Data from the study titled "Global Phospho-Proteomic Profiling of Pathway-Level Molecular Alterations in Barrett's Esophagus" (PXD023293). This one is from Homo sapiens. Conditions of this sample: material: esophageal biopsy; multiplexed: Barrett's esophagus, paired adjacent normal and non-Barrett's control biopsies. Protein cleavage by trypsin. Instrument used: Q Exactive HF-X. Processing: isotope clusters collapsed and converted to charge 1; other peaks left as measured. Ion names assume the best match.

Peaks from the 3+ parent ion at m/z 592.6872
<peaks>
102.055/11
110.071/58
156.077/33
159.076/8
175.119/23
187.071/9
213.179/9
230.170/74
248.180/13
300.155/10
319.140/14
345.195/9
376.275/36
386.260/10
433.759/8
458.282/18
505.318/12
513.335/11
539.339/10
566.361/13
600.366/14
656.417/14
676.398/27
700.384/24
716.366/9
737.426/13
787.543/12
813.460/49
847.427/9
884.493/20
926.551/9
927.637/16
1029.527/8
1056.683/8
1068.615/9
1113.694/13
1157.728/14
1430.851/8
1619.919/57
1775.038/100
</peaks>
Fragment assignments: y1 +K(+229.16) at 376.275; y2 +H at 513.335; y3 +S at 600.366; y4 +H at 737.426; b1 +(+229.16)-D at 345.195; b5 at 700.384; b6 +I at 813.460; b7 +L at 926.551; H immonium at 110.071; intact tag at 230.170
Shortlist: {"(+229.16)-DVGAQILLHSHK(+229.16)": 0.99}
Mass error: -3.5 ppm; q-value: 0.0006; From protein: Cytosolic non-specific dipeptidase (CNDP2, Q96KP4); Organism: Homo sapiens